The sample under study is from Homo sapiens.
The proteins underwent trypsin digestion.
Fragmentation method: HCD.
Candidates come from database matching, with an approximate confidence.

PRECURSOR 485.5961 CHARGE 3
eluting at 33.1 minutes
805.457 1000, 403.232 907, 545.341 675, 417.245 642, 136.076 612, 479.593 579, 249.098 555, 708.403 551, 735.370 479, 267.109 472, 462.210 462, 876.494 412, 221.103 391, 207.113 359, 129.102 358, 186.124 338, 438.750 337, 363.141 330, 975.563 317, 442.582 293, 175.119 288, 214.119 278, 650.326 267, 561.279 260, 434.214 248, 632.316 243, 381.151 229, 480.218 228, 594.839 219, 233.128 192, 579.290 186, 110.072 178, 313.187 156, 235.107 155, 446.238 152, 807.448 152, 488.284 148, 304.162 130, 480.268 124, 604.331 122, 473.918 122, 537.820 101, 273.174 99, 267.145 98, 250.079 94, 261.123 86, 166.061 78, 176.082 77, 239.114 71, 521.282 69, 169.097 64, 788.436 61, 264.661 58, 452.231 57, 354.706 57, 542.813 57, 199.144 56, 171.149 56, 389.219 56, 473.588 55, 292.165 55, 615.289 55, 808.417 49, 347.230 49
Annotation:
imm(H)	110.072
imm(Y)	136.076
int AP	169.097
int VV-CO	171.149
y(1)	175.119
int NV-CO	186.124
int VV	199.144
int NV	214.119
int PY-CO	233.128
a(2)	239.114
b(2)-H2O	249.098
int PY	261.123
y(4)-NH3^2	264.661
b(2)	267.109
y(4)^2	273.174
int YK	292.165
y(2)	304.162
int NVV	313.187
y(5)^2	354.706
b(3)-H2O	363.141
b(3)	381.151
int PYK	389.219
y(6)^2	403.232
y(3)	417.245
y(7)^2	438.750
y(11)^3	442.582
b(4)-H2O	462.210
p-H2O^3	479.593
b(4)	480.218
y(8)^2	488.284
y(9)^2	537.820
y(4)	545.341
b(5)-H2O	561.279
b(5)	579.290
y(10)^2	594.839
b(6)-H2O	632.316
b(6)	650.326
y(5)	708.403
y(6)-NH3	788.436
y(6)	805.457
y(7)	876.494
y(8)	975.563
Suggested sequence: EHNVVAPYKIER (near certain, 99%)
PTMs: none | Formula: C65H103N19O19 | Explained intensity: 78% | Bonds covered: 11 of 11 | From protein: Protein FAN (NSMAF, Q92636) | Location: 117-128 | Taxon: Homo sapiens | Residues the ladder does not order: none